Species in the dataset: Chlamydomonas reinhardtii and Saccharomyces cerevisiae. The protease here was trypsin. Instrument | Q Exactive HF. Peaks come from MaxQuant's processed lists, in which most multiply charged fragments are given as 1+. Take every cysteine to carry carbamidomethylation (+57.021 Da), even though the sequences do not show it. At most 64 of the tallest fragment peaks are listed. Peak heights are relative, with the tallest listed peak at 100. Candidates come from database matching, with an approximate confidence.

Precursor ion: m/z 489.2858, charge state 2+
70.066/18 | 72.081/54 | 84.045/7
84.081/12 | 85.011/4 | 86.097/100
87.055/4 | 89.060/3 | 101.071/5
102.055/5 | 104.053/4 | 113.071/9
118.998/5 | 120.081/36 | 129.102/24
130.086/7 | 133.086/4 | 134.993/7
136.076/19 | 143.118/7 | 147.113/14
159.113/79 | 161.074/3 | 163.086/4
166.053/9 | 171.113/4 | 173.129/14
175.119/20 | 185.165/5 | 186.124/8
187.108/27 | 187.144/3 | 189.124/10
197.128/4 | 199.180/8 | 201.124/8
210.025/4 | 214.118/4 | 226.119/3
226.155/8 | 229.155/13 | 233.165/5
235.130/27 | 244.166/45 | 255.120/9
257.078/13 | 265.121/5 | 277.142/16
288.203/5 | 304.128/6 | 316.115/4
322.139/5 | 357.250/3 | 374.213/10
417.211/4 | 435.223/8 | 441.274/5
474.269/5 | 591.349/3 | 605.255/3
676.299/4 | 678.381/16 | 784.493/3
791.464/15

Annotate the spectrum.
mz,ion
147.11,y1 +K
244.17,y2 +P
357.25,y3 +L
591.35,y5 +SF
678.38,y6 +S
791.46,y7 +I
187.11,b2 +SV
129.10,y1-H2O
130.09,y1-NH3
226.16,y2-H2O
159.11,a2
173.13,int. IS-CO
201.12,int. IS
304.13,int. SSF-H2O
322.14,int. SSF
435.22,int. ISSF
70.07,immonium P
72.08,immonium V
84.08,immonium K-NH3
86.10,immonium L/I
120.08,immonium F

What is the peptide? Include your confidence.
SVISSFLPK
Confidence in the match: almost certain

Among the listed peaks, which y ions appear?
y1, y2, y3, y5, y6 and y7.

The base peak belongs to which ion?
You are looking at immonium L/I at m/z 86.097, which corresponds to the immonium ion of leucine or isoleucine.